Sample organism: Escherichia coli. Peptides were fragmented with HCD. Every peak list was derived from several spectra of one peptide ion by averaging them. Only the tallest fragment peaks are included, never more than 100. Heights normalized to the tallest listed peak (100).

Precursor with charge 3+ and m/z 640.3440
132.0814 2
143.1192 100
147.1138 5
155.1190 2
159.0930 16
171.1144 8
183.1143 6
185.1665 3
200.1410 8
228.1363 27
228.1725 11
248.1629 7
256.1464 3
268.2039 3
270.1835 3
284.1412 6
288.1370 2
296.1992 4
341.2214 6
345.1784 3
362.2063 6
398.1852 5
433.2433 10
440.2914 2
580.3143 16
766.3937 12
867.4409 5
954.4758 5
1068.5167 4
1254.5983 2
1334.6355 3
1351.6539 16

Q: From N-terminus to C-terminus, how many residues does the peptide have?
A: Its length is 16 residues.

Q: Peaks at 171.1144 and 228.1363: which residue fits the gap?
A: Here the gap is 57.0219, a match for glycine (G) with its residue mass of 57.0215.

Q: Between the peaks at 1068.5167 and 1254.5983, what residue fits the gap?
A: Gap: 186.0816 | Match: tryptophan (W) | Residue mass: 186.0793

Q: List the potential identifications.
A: [Carbamidomethyl]-LGIVKPWNSTWFANTK, 0.99

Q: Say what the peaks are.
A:
a1	143.1192
y1	147.1138
Imm-W	159.0930
b1	171.1144
a2	200.1410
b2	228.1363
int(VK)	228.1725
y2	248.1629
int(PW-CO)	256.1464
int(GIV)	270.1835
int(PW)	284.1412
int(TW)	288.1370
b3	341.2214
y3-NH3	345.1784
y3	362.2063
int(PWN)	398.1852
y4	433.2433
b4	440.2914
y5	580.3143
y6	766.3937
y7	867.4409
y8	954.4758
y9	1068.5167
y10	1254.5983
y11-NH3	1334.6355
y11	1351.6539

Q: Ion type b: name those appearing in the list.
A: b1, b2, b3 and b4.

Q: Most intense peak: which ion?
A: The ion a1 gives the peak at m/z 143.1192; it corresponds to the first residue (L), charge 1+, minus CO.

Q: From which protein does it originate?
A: Small ribosomal subunit protein uS3 (rpsC, P0A7V3), residues 12 to 27.

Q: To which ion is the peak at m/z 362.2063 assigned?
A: That peak, m/z 362.2063, is y3: the last 3 residues (NTK), charge 1+.